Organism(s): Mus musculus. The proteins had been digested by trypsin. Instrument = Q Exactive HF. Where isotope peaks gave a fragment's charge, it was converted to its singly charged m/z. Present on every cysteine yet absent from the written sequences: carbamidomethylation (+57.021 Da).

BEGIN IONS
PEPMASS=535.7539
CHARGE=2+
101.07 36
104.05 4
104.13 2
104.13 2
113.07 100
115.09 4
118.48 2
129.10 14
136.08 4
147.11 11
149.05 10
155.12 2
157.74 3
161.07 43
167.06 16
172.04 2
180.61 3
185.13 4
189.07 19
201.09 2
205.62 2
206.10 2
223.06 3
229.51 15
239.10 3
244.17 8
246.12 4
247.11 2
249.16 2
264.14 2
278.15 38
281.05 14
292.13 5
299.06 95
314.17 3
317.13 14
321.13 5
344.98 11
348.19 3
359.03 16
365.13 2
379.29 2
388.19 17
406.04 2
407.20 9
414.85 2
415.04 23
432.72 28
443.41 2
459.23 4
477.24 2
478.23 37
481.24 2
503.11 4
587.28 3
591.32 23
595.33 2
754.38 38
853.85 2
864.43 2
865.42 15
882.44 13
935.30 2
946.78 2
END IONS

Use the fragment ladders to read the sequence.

The precursor's neutral mass is 1069.493 Da, given m/z 535.7539 and charge 2+.

With water plus a proton (19.018) as the starting point, the y ladder from the C-terminus reads:
y1 147.11: +128.09 = K
y2 278.15: +131.04 = M
y3 407.20: +129.05 = E
y4 478.23: +71.03 = A
y5 591.32: +113.09 = L/I
y6 754.38: +163.06 = Y
y7 882.44: +128.06 = Q
Intact peptide (MH+) less the final y ion: 188.06 = tentatively G + M, or S + T, order unknown

b ions in order from the N-terminus, measured from a proton (1.007):
b2 189.07: +188.06 = tentatively G + M, or S + T, order unknown
b3 317.13: +128.06 = Q

These singly charged ions give only part of the sequence: (188.06 Da)QYLAEMK. L stands for leucine or isoleucine, which have the same mass.

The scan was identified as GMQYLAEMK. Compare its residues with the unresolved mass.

188.06: GM, 188.062 by calculation
Total: 1069.494 Da calculated, 1069.493 Da from the precursor.

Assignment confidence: high, 99%
Explained peaks:
101.07,imm Q
104.05,imm M
129.10,y1-H2O
136.08,imm Y
147.11,y1
161.07,a2
189.07,b2
278.15,y2
314.17,internal LAE
317.13,b3
348.19,internal YLA
407.20,y3
432.72,y7-H2O++
477.24,internal YLAE
478.23,y4
591.32,y5
754.38,y6
864.43,y7-H2O
865.42,y7-NH3
882.44,y7